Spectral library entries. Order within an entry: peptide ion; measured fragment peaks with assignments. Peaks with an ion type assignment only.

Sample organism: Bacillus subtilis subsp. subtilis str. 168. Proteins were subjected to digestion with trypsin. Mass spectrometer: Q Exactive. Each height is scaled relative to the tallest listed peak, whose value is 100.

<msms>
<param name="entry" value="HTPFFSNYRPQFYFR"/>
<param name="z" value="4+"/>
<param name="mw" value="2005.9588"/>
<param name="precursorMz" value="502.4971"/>
<mzs>110.072 112.087 120.081 136.076 158.093 175.119 202.082 211.119 217.134 221.105 239.114 245.129 305.162 322.187 336.168 455.242 465.225 483.238 612.297 630.306 680.334 857.430 1013.536 1176.596 1273.611 1290.638 1360.645 1377.671 1506.721 1524.733</mzs>
<intensities>12 1 100 9 2 8 2 2 1 1 22 2 2 3 1 2 6 22 4 2 1 10 2 10 2 12 5 20 2 3</intensities>
<assignment>"imm(H)" "imm(R-NH3)" "imm(F)" "imm(Y)" "y1-NH3" "y1" "int. SN" "a2" "int. PF-CO" "b2-H2O" "b2" "int. PF" "y2-NH3" "y2" "b3" "a4" "b4-H2O" "b4" "b5-H2O" "b5" "y10-H2O 2+" "y6" "y7" "y8" "y9-NH3" "y9" "y10-NH3" "y10" "y11-H2O" "y11"</assignment>
</msms>
Est. probability: 0.99

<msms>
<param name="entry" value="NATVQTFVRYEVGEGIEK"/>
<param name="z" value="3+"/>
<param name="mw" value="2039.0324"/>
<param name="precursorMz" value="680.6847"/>
<mzs>101.072 102.055 120.081 129.102 130.087 136.076 147.113 158.092 169.061 171.113 173.129 183.114 186.087 201.123 258.145 269.126 276.155 287.135 368.194 446.262 632.324 731.392 818.914 1526.785 1654.846 1753.912 1854.959</mzs>
<intensities>9 20 17 51 45 74 84 100 8 8 49 8 52 24 39 39 33 13 11 17 21 7 11 32 54 41 50</intensities>
<assignment>"imm(Q)" "imm(E)" "imm(F)" "y1-H2O" "y1-NH3" "imm(Y)" "y1" "a2" "b2-NH3" "int. GI" "int. TV-CO" "int. TV-H2O" "b2" "int. TV" "y2-H2O" "b3-H2O" "y2" "b3" "b4-H2O" "y4" "y6" "y7" "y14-H2O 2+" "y13" "y14" "y15" "y16"</assignment>
</msms>
Est. probability: 0.99

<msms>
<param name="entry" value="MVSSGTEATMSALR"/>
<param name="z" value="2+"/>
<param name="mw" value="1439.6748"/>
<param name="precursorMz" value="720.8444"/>
<mzs>104.053 175.119 203.121 231.116 318.148 446.269 678.357 749.396 878.441 979.488 1036.504 1123.542 1210.567</mzs>
<intensities>17 9 100 31 5 9 13 23 15 7 25 16 46</intensities>
<assignment>"imm(M)" "y1" "a2" "b2" "b3" "y4" "y6" "y7" "y8" "y9" "y10" "y11" "y12"</assignment>
</msms>
Est. probability: 0.99